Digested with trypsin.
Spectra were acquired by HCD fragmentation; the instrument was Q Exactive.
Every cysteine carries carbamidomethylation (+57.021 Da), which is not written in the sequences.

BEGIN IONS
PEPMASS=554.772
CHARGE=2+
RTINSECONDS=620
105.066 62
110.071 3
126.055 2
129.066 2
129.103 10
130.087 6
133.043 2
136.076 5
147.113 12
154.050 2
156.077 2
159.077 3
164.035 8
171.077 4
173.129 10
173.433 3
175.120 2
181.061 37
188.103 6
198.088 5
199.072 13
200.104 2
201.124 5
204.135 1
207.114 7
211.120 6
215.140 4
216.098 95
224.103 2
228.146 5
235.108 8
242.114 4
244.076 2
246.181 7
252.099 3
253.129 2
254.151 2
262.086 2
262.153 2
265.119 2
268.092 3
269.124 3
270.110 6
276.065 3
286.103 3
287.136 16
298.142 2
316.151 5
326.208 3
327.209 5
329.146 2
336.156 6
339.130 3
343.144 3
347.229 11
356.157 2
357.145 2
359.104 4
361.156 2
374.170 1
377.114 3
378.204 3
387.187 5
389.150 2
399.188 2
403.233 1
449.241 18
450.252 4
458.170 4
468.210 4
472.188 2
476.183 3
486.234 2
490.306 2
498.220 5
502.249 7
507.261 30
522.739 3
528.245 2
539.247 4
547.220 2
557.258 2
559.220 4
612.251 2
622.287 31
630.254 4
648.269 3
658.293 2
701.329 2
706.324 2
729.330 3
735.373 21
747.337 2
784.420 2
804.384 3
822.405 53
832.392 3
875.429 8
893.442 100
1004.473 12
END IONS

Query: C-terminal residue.
Lysine (K)

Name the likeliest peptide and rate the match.
* SQASLDCTVK | 0.99

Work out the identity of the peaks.
147.113 → y1+ +K
246.181 → y2+ +V
347.229 → y3+ +T
507.261 → y4+ +C
622.287 → y5+ +D
735.373 → y6+ +L
822.405 → y7+ +S
893.442 → y8+ +A
216.098 → b2+ +SQ
287.136 → b3+ +A
374.170 → b4+ +S
129.103 → y1-H2O+
130.087 → y1-NH3+
875.429 → y8-H2O+
1004.473 → y9-NH3+
502.249 → y9-H2O++
198.088 → b2-H2O+
199.072 → b2-NH3+
269.124 → b3-H2O+
270.110 → b3-NH3+
356.157 → b4-H2O+
357.145 → b4-NH3+
188.103 → a2+
159.077 → AS internal
173.129 → SL-CO internal
200.104 → QA internal
201.124 → SL internal
244.076 → CT-H2O internal
262.086 → CT internal
276.065 → DC internal
298.142 → SLD-H2O internal
316.151 → SLD internal
343.144 → CTV-H2O internal
359.104 → DCT-H2O internal
361.156 → CTV internal
377.114 → DCT internal
387.187 → ASLD internal
389.150 → LDC internal
476.183 → SLDC internal
133.043 → imm(C(cam))